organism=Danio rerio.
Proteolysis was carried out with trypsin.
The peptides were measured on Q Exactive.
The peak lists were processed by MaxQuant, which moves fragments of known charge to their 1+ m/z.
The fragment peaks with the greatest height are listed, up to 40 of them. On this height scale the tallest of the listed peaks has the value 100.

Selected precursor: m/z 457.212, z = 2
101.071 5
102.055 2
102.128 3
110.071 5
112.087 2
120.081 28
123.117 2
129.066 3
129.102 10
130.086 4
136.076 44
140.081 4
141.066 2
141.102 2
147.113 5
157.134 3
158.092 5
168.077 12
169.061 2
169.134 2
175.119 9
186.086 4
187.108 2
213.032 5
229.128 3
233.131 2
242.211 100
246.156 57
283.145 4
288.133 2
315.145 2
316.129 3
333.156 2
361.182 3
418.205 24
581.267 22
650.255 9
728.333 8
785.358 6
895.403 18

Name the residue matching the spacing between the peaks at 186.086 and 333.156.
The peaks are 147.070 apart, matching phenylalanine (F) with residue mass 147.068.

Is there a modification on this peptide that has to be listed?
Negative.

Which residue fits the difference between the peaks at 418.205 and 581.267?
Delta = 163.062; match: tyrosine (Y) (residue mass 163.063).

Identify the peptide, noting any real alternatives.
1. QGFYGDAR (99%)

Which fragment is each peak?
a1 101.071
R-NH3 immonium 112.087
F immonium 120.081
Y immonium 136.076
a2 158.092
b2-H2O 168.077
b2-NH3 169.061
y1 175.119
b2 186.086
y2-NH3 229.128
y2 246.156
b3-H2O 315.145
b3-NH3 316.129
b3 333.156
y3 361.182
y4 418.205
y5 581.267
b6-H2O 650.255
y6 728.333
y7 785.358